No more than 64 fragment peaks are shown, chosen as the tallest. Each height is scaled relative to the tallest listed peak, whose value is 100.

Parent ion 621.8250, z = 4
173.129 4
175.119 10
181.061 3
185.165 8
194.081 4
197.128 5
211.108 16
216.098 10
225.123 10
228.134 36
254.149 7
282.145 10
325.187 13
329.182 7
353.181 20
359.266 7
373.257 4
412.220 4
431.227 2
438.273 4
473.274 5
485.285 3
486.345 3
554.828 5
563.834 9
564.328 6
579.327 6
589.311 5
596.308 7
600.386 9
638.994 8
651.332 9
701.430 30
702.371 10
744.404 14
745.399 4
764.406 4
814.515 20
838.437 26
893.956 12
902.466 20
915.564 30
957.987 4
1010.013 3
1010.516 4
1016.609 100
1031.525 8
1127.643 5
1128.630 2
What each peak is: 744.404 -> y(13)²⁺, 838.437 -> y(15)²⁺ +GM, 902.466 -> y(16)²⁺ +Q, 1010.013 -> y(18)²⁺ +SQ, 225.123 -> b(2) +[-17.0265]-QL, 282.145 -> b(3) +G, 353.181 -> b(4) +A, 893.956 -> y(16)-NH3²⁺, 957.987 -> y(17)-NH3²⁺, 197.128 -> a(2), 254.149 -> a(3), 325.187 -> a(4), 329.182 -> int ISQ, 1010.516 -> y(18)²⁺ iso1
Proposed peptide: [-17.0265]-QLGAISQQGMSVQLRVPHSEHAK
Conf.: 0.90
Mass error: +0.2 ppm
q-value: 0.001
Protein's organism: Mus musculus
Neutral mass: 2483.271 Da
Residues the ladder does not order: Q1-L2, S6-Q7, G9-M10, S11-K23

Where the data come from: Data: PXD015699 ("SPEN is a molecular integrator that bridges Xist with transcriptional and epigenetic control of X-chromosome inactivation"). Sample source (organism): Mus musculus. Conditions of this sample: material: nuclear extract; extract: GFP-trap immunoprecipitate. Digestion was done with trypsin. Fragmentation by HCD; spectra measured on Q Exactive HF-X.